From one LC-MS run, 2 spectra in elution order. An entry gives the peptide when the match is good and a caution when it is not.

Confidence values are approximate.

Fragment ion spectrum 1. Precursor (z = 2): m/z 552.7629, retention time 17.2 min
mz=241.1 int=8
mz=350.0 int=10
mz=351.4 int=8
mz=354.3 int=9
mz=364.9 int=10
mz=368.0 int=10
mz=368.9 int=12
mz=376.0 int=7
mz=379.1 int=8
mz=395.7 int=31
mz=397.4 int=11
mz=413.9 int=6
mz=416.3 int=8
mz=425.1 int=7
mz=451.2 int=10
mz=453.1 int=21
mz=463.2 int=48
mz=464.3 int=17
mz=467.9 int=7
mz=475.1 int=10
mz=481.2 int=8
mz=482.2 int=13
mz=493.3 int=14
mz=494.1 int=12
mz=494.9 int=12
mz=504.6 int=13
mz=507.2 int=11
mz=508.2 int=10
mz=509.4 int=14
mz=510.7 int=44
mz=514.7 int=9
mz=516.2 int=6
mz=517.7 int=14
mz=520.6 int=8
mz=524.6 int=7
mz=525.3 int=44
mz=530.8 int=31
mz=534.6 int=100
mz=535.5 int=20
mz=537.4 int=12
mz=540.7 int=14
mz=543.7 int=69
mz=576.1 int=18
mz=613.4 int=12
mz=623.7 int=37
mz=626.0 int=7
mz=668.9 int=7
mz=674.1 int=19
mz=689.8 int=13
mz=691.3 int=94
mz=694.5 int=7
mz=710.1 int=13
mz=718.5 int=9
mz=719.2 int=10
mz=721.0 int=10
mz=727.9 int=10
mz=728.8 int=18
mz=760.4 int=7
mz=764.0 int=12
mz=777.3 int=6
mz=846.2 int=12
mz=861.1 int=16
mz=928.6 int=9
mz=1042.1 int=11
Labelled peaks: 691.3 y6 | 543.7 prec-H2O++ | 463.2 y4 | 576.1 y5 | 464.3 y4 13C | 376.0 y3 | 413.9 b4
First choice: ENGIDLSNDK
Confidence: 0.65

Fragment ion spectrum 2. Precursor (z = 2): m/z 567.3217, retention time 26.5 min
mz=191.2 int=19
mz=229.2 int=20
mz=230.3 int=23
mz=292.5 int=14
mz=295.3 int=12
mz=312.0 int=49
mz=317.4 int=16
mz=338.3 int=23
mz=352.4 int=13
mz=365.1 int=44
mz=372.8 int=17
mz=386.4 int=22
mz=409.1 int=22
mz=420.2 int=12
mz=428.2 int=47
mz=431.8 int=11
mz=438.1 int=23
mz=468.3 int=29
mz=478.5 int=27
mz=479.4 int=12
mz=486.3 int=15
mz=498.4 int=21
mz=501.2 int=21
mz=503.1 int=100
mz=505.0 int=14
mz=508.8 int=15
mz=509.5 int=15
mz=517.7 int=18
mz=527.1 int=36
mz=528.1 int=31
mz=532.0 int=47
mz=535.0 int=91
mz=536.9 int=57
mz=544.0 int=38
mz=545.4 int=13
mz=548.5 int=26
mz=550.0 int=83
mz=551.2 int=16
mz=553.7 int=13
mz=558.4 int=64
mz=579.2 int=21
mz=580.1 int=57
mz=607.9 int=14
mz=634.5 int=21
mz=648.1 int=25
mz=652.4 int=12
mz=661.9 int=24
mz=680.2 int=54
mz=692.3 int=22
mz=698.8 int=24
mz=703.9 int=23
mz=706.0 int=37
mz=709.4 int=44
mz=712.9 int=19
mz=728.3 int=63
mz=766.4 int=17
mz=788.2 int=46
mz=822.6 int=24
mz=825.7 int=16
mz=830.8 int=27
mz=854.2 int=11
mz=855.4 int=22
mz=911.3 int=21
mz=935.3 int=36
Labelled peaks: 558.4 prec-H2O++ | 580.1 y4 | 312.0 b3 | 709.4 y5 | 935.3 y7 | 468.3 y7++ | 517.7 y8++
First choice: VVLLEQNYR
Confidence: 0.90
Mods: none | Explained intensity: 16% | Source protein: ATP-dependent DNA helicase (C8U37_10698, A0A2T5IMH2)

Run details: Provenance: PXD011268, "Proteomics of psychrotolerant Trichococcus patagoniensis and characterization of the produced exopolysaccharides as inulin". The sample analysed here came from Trichococcus patagoniensis. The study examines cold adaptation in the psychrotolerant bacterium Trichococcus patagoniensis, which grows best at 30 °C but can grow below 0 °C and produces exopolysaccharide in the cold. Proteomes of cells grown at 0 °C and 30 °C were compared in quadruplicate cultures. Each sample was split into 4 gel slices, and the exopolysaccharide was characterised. The sample: strain: DSM 18806T; material: cells; treatment: growth at 30 °C; extract: French press lysate, in-gel tryptic digest; fraction: gel slice a. Digestion of the proteins employed trypsin. Acquisition: CID on LTQ Orbitrap. MS2 resolution: low (0.5 m/z tolerance).